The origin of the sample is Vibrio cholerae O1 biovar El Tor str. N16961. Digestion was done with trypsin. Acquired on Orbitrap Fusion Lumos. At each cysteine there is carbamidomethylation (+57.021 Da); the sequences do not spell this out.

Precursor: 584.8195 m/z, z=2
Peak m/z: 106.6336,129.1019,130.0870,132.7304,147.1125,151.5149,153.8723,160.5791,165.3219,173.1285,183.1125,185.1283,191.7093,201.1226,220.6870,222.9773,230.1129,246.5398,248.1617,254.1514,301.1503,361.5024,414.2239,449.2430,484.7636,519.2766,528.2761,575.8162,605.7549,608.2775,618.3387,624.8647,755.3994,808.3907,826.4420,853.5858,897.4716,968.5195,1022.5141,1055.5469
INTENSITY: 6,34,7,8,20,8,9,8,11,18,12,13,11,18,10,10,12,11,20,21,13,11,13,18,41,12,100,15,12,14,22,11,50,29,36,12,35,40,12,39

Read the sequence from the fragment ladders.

The 2+ precursor at m/z 584.8195 corresponds to a neutral mass of 1167.624 Da.

y-ion ladder, read starting at the C-terminus, from H2O plus a proton (19.018):
y1 147.1125: +128.0947 = K
y2 248.1617: +101.0492 = T
y ion 618.3387: +370.1770 = a gap, left open
y ion 755.3994: +137.0607 = H
y ion 826.4420: +71.0426 = A
y ion 897.4716: +71.0296 = A
y ion 968.5195: +71.0479 = A
y ion 1055.5469: +87.0274 = S
Interval from the last y ion to the full peptide (MH+): 113.08 = L/I

b ions, from the N-terminus, starting at a proton (1.007):
b2 201.1226: +200.1153 = a gap that could be L/I + S, or T + V
b ion 808.3907: +607.2681 = a gap, left open
b ion 1022.5141: +214.1234 = a gap that could be L/I + T
Difference between MH+ less water and the last b ion: 128.11 = K

b 808.3907 plus y 618.3387 differs from the neutral mass plus two protons by 257.09 = a gap that could be C(+57.02) + P, or E + Q
b 808.3907 plus y 248.1617 differs from the neutral mass plus two protons by 113.09 = L/I

These singly charged ions give only part of the sequence: LSAAAH[gap 257.09]LTK. Leu and Ile weigh the same, so both are written L.

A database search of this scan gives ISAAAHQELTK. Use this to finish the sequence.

257.09 = QE (calculated 257.101)
Its calculated mass is 1167.625 Da, and the precursor gives 1167.624.

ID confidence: very strong
Assigned peaks: y1 at 147.1125 | y2 at 248.1617 | y5 at 618.3387 | y6 at 755.3994 | y7 at 826.4420 | y8 at 897.4716 | y8^2+ at 449.2430 | y9 at 968.5195 | y9^2+ at 484.7636 | y10 at 1055.5469 | y10^2+ at 528.2761 | b2 at 201.1226 | b8 at 808.3907 | b10 at 1022.5141 | y1-18 at 129.1019 | y1-17 at 130.0870 | y10-18^2+ at 519.2766 | b2-18 at 183.1125 | b3-18 at 254.1514 | a2 at 173.1285 | parent-18^2+ at 575.8162 | int SAA at 230.1129 | int SAAA at 301.1503